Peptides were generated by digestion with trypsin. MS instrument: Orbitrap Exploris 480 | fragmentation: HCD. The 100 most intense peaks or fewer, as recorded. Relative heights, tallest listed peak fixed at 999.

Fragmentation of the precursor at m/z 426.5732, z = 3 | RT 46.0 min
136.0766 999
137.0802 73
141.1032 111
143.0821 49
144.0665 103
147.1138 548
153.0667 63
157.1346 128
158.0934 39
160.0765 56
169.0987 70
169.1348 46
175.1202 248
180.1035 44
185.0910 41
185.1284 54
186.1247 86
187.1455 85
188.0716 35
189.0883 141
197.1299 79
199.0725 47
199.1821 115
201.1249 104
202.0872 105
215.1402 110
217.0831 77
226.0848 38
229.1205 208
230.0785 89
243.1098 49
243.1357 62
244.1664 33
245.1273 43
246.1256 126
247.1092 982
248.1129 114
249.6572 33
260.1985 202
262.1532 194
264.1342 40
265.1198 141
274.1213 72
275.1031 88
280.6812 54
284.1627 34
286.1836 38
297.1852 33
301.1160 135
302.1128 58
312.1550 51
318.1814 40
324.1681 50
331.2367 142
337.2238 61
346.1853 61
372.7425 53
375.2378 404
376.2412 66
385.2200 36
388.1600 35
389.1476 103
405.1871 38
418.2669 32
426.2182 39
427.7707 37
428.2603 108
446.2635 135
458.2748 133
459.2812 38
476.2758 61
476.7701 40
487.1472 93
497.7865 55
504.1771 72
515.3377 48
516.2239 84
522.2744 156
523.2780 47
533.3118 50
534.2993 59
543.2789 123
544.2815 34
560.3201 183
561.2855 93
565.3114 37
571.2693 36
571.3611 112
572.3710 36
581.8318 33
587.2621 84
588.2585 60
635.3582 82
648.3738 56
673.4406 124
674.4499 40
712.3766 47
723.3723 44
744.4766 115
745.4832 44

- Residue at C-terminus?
  R = arginine.

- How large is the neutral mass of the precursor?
  Result 1276.698 Da; calc: (m/z − 1.00728) × 3.

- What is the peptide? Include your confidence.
  QYNQALK[Carbamidomethyl]LSR [0.90]

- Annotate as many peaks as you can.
  136.0766: immonium Y
137.0802: immonium Y isotope
158.0934: y1-NH3+
175.1202: y1+
245.1273: y2-NH3+
262.1532: y2+
264.1342: a2+
274.1213: b2-H2O+
275.1031: b2-NH3+
280.6812: y4++
337.2238: y5++
372.7425: y6++
375.2378: y3+
376.2412: y3+ isotope
388.1600: b3-H2O+
389.1476: b3-NH3+
428.2603: y7-NH3++
516.2239: b4-H2O+
587.2621: b5-H2O+
673.4406: y5+
674.4499: y5+ isotope
744.4766: y6+
745.4832: y6+ isotope

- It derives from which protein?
  30K protein 8 (100146102, H9J4M4), residues 221 to 230; it is shared, with other genes numbering 1.

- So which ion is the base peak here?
  The ion immonium Y accounts for m/z 136.0766: the immonium ion of tyrosine.

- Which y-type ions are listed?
  y1, y2, y3, y4, y5 and y6.

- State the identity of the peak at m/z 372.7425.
  What appears at m/z 372.7425 is y6++, namely the last 6 residues (ALKLSR), charge 2+.